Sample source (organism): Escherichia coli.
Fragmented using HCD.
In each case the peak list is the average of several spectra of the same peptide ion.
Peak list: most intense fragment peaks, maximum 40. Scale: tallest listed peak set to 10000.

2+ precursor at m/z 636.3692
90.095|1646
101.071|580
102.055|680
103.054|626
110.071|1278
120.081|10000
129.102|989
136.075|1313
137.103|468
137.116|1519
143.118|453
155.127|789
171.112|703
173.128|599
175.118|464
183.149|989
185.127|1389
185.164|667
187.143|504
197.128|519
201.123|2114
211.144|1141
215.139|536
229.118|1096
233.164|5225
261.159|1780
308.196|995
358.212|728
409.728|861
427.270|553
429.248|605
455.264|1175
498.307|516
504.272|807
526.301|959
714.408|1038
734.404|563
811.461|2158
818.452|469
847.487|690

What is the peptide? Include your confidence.
FIVTPPLFAMK[Label:13C(6)15N(2)]
Reliability: 99%
Lower-ranked matches: nothing close

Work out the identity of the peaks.
120.081 imm(F); 233.164 a2; 811.461 y7; 201.123 int(VT); 261.159 b2; 137.116 y1-18; 455.264 int(PPLF); 211.144 int(PL); 714.408 y6; 308.196 int(PPL); 183.149 int(PL-28); 526.301 int(PPLFA); 504.272 y4; 155.127 y1; 358.212 int(PLF); 429.248 int(PLFA); 173.128 int(VT-28)

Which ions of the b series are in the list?
b2.

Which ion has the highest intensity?
m/z 120.081 = imm(F); the immonium ion of phenylalanine.

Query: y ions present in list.
y1, y4, y6 and y7.

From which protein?
Chaperone protein FimC (fimC, P31697), residues 84 to 94.